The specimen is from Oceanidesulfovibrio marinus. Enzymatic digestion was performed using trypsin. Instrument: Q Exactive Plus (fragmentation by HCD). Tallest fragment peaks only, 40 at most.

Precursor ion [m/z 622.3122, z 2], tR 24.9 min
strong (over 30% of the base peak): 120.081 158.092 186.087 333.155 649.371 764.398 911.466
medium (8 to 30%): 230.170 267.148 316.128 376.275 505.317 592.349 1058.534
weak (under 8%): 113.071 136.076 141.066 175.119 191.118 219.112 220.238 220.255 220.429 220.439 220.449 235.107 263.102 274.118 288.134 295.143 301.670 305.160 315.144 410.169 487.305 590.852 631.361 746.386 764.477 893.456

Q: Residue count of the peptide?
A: Residue count: 9.

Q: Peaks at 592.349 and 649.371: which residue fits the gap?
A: The residue matching the gap of 57.022 is glycine (G), residue mass 57.021.

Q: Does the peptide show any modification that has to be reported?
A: Yes, the peptide bears a TMT 6/10/11-plex tag on K9.

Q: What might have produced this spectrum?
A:
1. NAFFDGSEK[+229.1629]	very strong

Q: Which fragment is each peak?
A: 120.081 Imm-F, 158.092 a2, 186.087 b2, 191.118 int(AF-CO), 219.112 int(AF), 230.170 intact tag, 235.107 int(FD-CO), 263.102 int(FD), 267.148 int(FF-CO), 295.143 int(FF), 305.160 a3, 315.144 b3-H2O, 316.128 b3-NH3, 333.155 b3, 376.275 y1, 410.169 int(FFD), 487.305 y2-H2O, 505.317 y2, 592.349 y3, 631.361 y4-H2O, 649.371 y4, 746.386 y5-H2O, 764.398 y5, 893.456 y6-H2O, 911.466 y6, 1058.534 y7

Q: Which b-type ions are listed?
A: b2 and b3.